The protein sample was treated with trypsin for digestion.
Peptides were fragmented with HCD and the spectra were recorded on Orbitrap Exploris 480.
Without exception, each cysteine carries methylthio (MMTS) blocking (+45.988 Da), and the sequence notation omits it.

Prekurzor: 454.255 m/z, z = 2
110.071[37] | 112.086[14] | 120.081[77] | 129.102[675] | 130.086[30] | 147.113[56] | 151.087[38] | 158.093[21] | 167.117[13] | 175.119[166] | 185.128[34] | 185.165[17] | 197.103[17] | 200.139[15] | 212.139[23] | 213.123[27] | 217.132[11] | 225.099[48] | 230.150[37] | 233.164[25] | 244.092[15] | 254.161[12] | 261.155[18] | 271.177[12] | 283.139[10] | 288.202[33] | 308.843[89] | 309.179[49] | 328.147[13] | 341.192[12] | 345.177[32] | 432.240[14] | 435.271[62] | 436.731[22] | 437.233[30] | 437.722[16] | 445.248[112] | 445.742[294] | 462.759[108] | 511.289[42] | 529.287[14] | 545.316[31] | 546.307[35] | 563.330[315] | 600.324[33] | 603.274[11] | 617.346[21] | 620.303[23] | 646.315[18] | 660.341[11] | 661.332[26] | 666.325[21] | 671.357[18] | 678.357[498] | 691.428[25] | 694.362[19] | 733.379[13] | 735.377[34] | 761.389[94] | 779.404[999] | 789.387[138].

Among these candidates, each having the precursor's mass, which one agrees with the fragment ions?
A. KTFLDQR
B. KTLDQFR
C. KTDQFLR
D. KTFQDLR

KTDQFLR, listed as C. Totals of matched b and y ions: 5 for A, 6 for B, 9 for C and 7 for D.

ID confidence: 99%
Annotation: imm(R-NH3) at 112.086, imm(F) at 120.081, y1-NH3 at 158.093, y1 at 175.119, b2-H2O at 212.139, b2-NH3 at 213.123, b2 at 230.150, internal DQ at 244.092, y2-NH3 at 271.177, y2 at 288.202, b3-NH3 at 328.147, b3 at 345.177, y3 at 435.271, precursor-H2O(2+) at 445.248, precursor-NH3(2+) at 445.742, y4-H2O at 545.316, y4-NH3 at 546.307, y4 at 563.330, b5-NH3 at 603.274, b5 at 620.303, y5-H2O at 660.341, y5-NH3 at 661.332, y5 at 678.357, y6-H2O at 761.389, y6 at 779.404